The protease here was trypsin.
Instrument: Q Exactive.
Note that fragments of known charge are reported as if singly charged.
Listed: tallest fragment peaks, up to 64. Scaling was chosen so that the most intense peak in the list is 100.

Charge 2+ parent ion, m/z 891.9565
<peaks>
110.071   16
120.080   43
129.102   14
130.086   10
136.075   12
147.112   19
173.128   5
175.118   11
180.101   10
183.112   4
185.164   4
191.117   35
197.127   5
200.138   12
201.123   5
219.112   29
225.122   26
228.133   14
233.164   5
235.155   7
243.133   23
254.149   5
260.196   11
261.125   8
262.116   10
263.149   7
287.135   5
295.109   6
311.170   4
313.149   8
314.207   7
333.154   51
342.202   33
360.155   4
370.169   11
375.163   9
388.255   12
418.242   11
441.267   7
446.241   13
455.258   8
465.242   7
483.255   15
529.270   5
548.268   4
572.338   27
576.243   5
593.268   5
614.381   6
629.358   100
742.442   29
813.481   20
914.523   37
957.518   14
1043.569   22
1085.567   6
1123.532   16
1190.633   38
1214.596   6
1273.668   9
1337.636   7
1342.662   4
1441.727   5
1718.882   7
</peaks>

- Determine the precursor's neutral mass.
  It is 1781.898 Da, since (m/z − 1.00728) × 2 gives that value.

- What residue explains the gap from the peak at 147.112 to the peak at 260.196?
  Spacing 113.084 -> leucine or isoleucine (L/I), residue mass 113.084.

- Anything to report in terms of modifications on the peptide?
  Yes, it bears oxidation on M5.

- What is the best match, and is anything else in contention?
  AFNLM[Oxidation]FETAIGPSGALK - confident, 99%

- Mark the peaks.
  629.358 y(7); 333.154 b(3); 120.080 imm(F); 1190.633 y(12); 914.523 y(10); 191.117 a(2); 219.112 b(2); 742.442 y(8); 572.338 y(6); 1043.569 y(11); 813.481 y(9); 147.112 y(1); 228.133 int. NL; 129.102 y(1)-H2O; 446.241 b(4); 388.255 y(4); 200.138 int. NL-CO; 418.242 a(4); 260.196 y(2); 262.116 int. FN; 130.086 y(1)-NH3; 1273.668 y(13)-CH4SO; 261.125 int. LM[Oxidation]; 313.149 int. PSGA; 314.207 y(3)-NH3; 295.109 int. M[Oxidation]F; 593.268 b(5); 576.243 b(5)-NH3

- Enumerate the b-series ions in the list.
  b2, b3, b4 and b5.

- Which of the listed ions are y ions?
  y1, y2, y4, y6, y7, y8, y9, y10, y11 and y12.

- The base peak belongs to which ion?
  m/z 629.358 is assigned as y(7), that is, the last 7 residues (GPSGALK), charge 1+.